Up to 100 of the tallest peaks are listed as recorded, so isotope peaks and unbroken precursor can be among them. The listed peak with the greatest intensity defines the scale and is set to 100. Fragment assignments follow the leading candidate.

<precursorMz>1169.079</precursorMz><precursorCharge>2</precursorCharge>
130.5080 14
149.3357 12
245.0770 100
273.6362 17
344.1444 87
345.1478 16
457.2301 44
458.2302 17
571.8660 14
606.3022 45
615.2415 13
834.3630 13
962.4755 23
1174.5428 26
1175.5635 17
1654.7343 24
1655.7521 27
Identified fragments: 606.3022 -> y5; 962.4755 -> y8 +QLD; 1174.5428 -> y10 +PD; 1654.7343 -> y15; 245.0770 -> b2 +DE; 344.1444 -> b3 +V; 457.2301 -> b4 +I; 345.1478 -> b3 13C; 458.2302 -> b4 13C
Peptide call: DEVILIGATNHPDQLDSAAW[Oxidation]R
Certainty: 35%
Observed mass: 2336.143 Da

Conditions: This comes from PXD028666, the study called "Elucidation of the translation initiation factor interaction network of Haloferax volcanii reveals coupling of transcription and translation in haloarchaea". Sample from Haloferax volcanii. Recorded for this sample: material: cytoplasmic extract, nickel affinity eluate; extract: His6-tag co-affinity isolation, tryptic digest. The digesting enzyme was trypsin. The instrument in this experiment was LTQ Orbitrap Velos; ions were fragmented by HCD.